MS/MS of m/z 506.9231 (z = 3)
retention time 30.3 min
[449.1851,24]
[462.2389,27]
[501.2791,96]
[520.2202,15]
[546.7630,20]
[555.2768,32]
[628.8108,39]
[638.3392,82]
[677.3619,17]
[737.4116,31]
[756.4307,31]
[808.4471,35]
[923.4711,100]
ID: YVFWDAVHPTQR
Certainty: 99%
Modified residues: none
Chemical formula: C72H99N19O18
Calculated monoisotopic mass: 1517.7415 Da
Matched intensity: 91%
Backbone bonds with an ion: 7 of 11
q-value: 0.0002
Residues whose order the peaks leave open: Y1-V2, P9-R12
Peak annotations: 449.1851 -> int FWD, 462.2389 -> y8^2, 501.2791 -> y4, 520.2202 -> int FWDA, 546.7630 -> y9-NH3^2, 555.2768 -> y9^2, 628.8108 -> y10^2, 638.3392 -> y5, 737.4116 -> y6, 808.4471 -> y7, 923.4711 -> y8

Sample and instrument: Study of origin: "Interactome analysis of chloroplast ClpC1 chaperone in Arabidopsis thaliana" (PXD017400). Species: Arabidopsis thaliana. Conditions of this sample: material: rosette leaf, StrepTactin affinity eluate. Digested with trypsin. Spectra from Q Exactive.